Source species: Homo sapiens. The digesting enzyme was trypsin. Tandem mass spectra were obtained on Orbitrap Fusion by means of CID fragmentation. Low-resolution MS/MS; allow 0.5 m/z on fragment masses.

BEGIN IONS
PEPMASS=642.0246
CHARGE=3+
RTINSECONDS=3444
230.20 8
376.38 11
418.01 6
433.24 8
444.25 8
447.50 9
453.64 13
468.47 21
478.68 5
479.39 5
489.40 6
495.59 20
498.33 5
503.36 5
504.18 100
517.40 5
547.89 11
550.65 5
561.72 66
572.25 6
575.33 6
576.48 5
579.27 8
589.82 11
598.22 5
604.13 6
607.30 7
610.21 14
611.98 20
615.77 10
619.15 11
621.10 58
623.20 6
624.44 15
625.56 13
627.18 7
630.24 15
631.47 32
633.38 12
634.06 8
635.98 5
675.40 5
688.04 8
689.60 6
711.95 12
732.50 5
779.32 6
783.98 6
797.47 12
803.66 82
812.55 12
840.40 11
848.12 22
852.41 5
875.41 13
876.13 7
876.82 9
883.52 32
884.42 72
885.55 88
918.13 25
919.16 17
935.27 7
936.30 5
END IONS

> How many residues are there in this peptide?
Peptide length = 10 residues.

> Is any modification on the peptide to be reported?
The answer is yes: a TMT 6/10/11-plex tag on the N-terminus, carbamidomethylation on C2, carbamidomethylation on C8, a TMT 6/10/11-plex tag on K9 and a TMT 6/10/11-plex tag on K10.

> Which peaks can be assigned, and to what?
504.18 [y4++] | 803.66 [y9-H2O++ or b5+] | 561.72 [y5++] | 812.55 [y9++] | 619.15 [y6++] | 376.38 [y1+] | 447.50 [y3++] | 433.24 [a2+] | 575.33 [b3+] | 675.40 [y7++] | 732.50 [y8++]

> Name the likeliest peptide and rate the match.
(+229.16)-AC(+57.02)NLDDIC(+57.02)K(+229.16)K(+229.16)
Probability: 99%

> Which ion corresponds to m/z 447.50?
Ion y3++ is the peak at m/z 447.50: the last 3 residues (CKK), charge 2+.

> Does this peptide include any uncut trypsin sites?
1 in total, after K9.